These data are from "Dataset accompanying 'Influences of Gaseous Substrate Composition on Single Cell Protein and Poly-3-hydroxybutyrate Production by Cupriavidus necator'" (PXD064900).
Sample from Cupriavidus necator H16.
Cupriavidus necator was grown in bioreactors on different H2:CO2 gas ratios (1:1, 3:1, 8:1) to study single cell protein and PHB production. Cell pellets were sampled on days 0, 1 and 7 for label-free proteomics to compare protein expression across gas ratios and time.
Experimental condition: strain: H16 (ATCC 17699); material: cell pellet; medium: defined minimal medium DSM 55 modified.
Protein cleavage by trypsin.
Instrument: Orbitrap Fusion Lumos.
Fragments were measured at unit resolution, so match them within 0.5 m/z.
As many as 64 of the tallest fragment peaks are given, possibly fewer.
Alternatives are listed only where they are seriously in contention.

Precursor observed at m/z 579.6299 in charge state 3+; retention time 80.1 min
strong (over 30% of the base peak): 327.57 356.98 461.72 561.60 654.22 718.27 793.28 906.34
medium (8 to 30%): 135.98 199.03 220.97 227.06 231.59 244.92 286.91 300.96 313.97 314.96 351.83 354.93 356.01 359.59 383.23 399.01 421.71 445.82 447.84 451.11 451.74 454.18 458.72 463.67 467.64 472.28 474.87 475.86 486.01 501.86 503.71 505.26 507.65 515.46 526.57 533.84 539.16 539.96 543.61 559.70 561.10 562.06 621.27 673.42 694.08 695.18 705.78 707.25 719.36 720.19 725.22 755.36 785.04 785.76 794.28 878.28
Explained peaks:
m/z 621.27: y(5)
m/z 694.08: b(6)
m/z 718.27: y(6)
m/z 719.36: y(6) 13C
m/z 793.28: b(7)
m/z 794.28: b(7) 13C
m/z 906.34: b(8)
Candidate peptides:
1) NAEHELVLLPQM[+15.9949]GNR	0.98
Modified residues: oxidation on M12
Molecular formula: C73H121N23O24S
Monoisotopic mass: 1735.8676 Da
Mass error: +0.2 ppm
Intensity explained: 19%
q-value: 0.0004
Source protein: DUF853 domain-containing protein (H16_A0917, Q0KD58)
Residues: 10-24
Species: Cupriavidus necator